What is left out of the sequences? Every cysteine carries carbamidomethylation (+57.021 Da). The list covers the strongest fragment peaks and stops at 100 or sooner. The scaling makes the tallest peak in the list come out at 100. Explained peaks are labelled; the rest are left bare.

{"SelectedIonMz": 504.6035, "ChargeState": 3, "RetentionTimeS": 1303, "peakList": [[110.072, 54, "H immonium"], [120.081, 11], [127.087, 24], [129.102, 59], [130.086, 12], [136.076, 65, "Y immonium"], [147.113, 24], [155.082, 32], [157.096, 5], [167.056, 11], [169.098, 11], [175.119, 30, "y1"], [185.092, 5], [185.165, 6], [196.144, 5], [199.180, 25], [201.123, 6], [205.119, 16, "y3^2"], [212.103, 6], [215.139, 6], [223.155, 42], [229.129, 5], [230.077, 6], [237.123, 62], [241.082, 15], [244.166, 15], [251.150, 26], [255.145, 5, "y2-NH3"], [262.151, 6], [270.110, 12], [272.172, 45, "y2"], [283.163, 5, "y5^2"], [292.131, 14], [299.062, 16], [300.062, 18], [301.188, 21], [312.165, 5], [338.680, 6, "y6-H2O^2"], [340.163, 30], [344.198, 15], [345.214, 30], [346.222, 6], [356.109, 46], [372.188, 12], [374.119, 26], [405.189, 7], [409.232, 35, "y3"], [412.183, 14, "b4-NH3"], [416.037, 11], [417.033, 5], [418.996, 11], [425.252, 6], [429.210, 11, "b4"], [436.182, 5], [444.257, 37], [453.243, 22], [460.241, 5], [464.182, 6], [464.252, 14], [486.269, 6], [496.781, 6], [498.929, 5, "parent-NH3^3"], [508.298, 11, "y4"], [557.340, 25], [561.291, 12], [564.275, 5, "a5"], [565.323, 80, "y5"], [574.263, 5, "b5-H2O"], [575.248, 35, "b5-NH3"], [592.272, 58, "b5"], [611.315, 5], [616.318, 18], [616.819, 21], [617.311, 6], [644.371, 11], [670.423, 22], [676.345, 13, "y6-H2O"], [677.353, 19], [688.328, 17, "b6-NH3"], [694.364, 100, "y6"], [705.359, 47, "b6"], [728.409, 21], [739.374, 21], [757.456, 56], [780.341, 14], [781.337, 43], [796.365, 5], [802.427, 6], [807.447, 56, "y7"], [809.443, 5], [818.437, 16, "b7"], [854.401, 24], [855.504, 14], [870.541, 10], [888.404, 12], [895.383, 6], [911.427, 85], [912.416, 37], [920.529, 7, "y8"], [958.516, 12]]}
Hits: {"KADNYIIEGVHPR": "near certain"}
Modified residues: none
Theoretical neutral mass: 1510.7892 Da
Explained intensity: 36%
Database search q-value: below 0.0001
Protein's organism: Nezara viridula

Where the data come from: Biological source: Nezara viridula. Sample conditions: material: salivary glands; sex and stage: mature female; extract: soluble protein extract, trypsin digest. The enzyme used for digestion was trypsin. Measured on Q Exactive Plus.